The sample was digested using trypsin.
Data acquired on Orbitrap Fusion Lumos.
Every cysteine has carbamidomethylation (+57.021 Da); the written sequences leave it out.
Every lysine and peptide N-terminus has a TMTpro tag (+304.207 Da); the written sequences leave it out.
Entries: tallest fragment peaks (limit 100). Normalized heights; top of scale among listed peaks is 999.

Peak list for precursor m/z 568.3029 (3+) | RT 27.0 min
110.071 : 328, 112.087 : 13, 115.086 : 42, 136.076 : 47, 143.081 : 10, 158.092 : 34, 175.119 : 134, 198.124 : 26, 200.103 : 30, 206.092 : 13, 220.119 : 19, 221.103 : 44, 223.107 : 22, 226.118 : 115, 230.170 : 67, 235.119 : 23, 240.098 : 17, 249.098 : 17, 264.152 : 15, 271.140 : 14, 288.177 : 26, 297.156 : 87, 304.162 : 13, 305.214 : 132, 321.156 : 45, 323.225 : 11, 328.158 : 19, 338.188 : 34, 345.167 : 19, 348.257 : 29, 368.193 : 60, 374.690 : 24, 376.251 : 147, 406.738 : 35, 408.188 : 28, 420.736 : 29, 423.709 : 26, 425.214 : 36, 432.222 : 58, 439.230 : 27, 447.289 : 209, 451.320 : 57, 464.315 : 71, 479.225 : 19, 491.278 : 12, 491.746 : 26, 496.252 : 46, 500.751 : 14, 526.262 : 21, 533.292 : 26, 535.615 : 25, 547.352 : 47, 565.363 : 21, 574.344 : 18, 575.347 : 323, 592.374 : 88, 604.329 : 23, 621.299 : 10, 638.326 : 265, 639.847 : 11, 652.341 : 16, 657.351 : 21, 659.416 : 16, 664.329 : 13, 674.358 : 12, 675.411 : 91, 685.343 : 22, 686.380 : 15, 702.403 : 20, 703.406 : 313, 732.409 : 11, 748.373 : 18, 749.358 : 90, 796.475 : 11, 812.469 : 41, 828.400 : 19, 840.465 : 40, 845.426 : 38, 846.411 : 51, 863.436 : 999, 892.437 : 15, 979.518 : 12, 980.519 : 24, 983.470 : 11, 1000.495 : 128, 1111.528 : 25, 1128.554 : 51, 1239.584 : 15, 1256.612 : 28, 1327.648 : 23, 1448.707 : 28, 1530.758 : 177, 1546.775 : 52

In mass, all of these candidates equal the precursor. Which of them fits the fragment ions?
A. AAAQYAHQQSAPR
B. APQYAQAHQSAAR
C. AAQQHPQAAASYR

C: AAQQHPQAAASYR.

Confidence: 0.99
Fragment ions: immonium H = 110.071; immonium R-NH3 = 112.087; internal AA-CO = 115.086; immonium Y = 136.076; internal AA = 143.081; y1-NH3 = 158.092; y1 = 175.119; internal PQ-CO = 198.124; internal AQ = 200.103; internal PQ = 226.118; internal HP = 235.119; internal QAA = 271.140; internal PQA = 297.156; whole tag = 305.214; y2-NH3 = 321.156; a1 = 348.257; internal PQAA = 368.193; y7-H2O²⁺ = 374.690; b1 = 376.251; y3-NH3 = 408.188; b5²⁺ = 420.736; y8-NH3²⁺ = 423.709; y3 = 425.214; y8²⁺ = 432.222; internal PQAAA = 439.230; b2 = 447.289; y4-NH3 = 479.225; y9-H2O²⁺ = 491.746; y4 = 496.252; y9²⁺ = 500.751; internal PQAAAS = 526.262; b7²⁺ = 533.292; a3 = 547.352; b3 = 575.347; b9²⁺ = 604.329; y6-NH3 = 621.299; y6 = 638.326; b10²⁺ = 639.847; y12²⁺ = 664.329; b11-H2O²⁺ = 674.358; a4 = 675.411; b4-NH3 = 686.380; b4 = 703.406; y7-H2O = 748.373; y7-NH3 = 749.358; a5 = 812.469; b5 = 840.465; y8-H2O = 845.426; y8-NH3 = 846.411; y8 = 863.436; y9-NH3 = 983.470; y9 = 1000.495; y10-NH3 = 1111.528; y10 = 1128.554; y11-NH3 = 1239.584; y11 = 1256.612; y12 = 1327.648